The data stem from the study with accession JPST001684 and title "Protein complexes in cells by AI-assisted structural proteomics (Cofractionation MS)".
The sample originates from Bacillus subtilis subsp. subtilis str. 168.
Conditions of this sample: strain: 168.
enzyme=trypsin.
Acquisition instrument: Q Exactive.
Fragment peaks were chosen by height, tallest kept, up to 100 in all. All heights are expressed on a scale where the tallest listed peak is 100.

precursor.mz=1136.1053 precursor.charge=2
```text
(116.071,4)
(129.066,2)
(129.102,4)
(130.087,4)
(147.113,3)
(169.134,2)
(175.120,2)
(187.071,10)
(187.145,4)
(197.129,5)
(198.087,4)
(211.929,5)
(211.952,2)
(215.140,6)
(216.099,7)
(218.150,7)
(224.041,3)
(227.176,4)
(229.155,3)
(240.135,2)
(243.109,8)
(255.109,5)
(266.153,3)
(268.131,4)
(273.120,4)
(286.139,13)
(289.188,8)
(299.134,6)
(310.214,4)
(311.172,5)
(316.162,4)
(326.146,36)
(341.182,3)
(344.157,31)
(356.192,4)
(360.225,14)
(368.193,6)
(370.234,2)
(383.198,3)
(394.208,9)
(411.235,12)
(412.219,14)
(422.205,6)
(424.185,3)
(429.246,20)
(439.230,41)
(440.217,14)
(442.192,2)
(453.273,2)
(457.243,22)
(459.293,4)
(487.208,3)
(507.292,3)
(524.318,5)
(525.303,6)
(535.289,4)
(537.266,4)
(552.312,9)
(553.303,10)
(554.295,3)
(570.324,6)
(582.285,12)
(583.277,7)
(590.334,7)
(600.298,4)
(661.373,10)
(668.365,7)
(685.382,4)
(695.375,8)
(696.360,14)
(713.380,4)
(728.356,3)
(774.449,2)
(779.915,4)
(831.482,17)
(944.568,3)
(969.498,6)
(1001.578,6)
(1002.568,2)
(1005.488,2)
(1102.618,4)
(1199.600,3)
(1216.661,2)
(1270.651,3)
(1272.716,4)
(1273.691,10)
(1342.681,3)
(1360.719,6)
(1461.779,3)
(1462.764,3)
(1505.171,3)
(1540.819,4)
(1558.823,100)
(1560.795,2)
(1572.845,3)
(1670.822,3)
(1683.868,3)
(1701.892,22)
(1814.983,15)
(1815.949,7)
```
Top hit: AGNTIIE(+14.02)PTSGNTGIGLAMVAAAK
How sure: 90%
Calculated monoisotopic mass: 2270.1940 Da; Precursor error: +0.9 ppm; Matched intensity: 72%; Backbone bonds with an ion: 22 of 23; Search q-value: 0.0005; Taxon: Bacillus subtilis; Precursor neutral mass: 2270.196 Da
Fragment ions: {"129.066": "b2", "129.102": "y1-H2O", "130.087": "y1-NH3", "147.113": "y1", "187.145": "int(TI-CO)", "197.129": "int(TI-H2O)", "198.087": "int(NT-H2O)", "215.140": "int(TI)", "216.099": "int(NT)", "218.150": "y2", "227.176": "int(II)", "243.109": "b3", "255.109": "int(GNT-H2O)", "268.131": "int(PTS-H2O)", "273.120": "int(GNT)", "286.139": "int(PTS)", "289.188": "y3", "316.162": "a4", "326.146": "b4-H2O", "344.157": "b4", "360.225": "y4", "370.234": "int(IIE(+14.02))", "429.246": "a5", "439.230": "b5-H2O", "440.217": "b5-NH3", "457.243": "b5", "459.293": "y5", "552.312": "b6-H2O", "553.303": "b6-NH3", "570.324": "b6", "590.334": "y6", "661.373": "y7", "695.375": "b7-H2O", "696.360": "b7-NH3", "713.380": "b7", "774.449": "y8", "779.915": "y17(2+)", "831.482": "y9", "944.568": "y10", "1001.578": "y11", "1102.618": "y12", "1216.661": "y13", "1270.651": "b13", "1273.691": "y14", "1360.719": "y15", "1461.779": "y16", "1540.819": "y17-H2O", "1558.823": "y17", "1683.868": "y18-H2O", "1701.892": "y18", "1814.983": "y19"}